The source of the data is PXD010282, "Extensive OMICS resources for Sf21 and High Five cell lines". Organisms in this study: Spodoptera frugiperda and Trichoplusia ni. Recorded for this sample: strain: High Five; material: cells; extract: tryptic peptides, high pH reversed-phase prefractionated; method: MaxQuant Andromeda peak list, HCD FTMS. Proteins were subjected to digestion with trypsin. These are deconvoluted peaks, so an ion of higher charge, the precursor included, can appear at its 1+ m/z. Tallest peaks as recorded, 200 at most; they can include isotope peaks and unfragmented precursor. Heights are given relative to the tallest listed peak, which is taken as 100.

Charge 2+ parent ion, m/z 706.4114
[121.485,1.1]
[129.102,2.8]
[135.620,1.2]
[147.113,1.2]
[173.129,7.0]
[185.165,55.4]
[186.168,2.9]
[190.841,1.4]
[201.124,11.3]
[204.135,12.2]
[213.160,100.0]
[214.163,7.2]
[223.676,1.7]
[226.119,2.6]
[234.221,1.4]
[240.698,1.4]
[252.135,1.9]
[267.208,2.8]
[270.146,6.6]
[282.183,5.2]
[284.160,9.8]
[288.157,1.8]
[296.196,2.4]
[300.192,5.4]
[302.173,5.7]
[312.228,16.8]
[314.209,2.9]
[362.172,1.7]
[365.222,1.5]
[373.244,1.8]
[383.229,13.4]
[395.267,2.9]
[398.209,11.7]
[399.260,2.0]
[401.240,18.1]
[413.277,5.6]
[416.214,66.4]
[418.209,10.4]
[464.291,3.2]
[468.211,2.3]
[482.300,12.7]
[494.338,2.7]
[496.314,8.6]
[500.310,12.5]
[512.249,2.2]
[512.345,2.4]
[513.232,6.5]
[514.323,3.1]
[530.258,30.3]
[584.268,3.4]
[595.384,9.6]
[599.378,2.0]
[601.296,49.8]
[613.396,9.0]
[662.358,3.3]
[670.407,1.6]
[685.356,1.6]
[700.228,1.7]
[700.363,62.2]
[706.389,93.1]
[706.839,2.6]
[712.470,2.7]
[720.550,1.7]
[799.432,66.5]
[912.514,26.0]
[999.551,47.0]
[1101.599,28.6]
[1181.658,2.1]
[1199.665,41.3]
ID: VLVTSLVVANPDGK (confidence 0.99)
Modifications: none; Monoisotopic mass: 1410.8082 Da; Error: +0.0 ppm; Backbone bonds with an ion: 11 of 13; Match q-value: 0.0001; Protein match: Serine/arginine repetitive matrix protein 1 isoform X1 (LOC113498998, A0A7E5W3A4); Precursor neutral mass: 1410.808 Da; Stretches of unproven order: V1-L2, P11-D12
Matched peaks: 213.16 b2; 799.43 y8; 416.21 y4; 700.36 y7; 185.17 a2; 601.30 y6; 999.55 y10; 1199.67 y12; 530.26 y5; 912.51 y9; 401.24 LVTS internal; 312.23 b3; 482.30 b5-H2O; 500.31 b5; 204.14 y2; 398.21 y4-H2O; 201.12 VT internal; 284.16 TSL-H2O internal; 595.38 b6-H2O; 613.40 b6; 214.16 b2+i; 173.13 VT-CO internal; 270.15 VTS-H2O internal; 513.23 y5-NH3; 302.17 TSL internal; 413.28 b4; 300.19 SLV internal; 282.18 SLV-H2O internal; 584.27 y6-NH3; 395.27 b4-H2O; 186.17 a2+i; 314.21 LVT internal; 129.10 y1-H2O; 712.47 b7; 296.20 LVT-H2O internal; 512.25 y5-H2O; 1181.66 y12-H2O; 399.26 SLVV internal; 288.16 VTS internal; 147.11 y1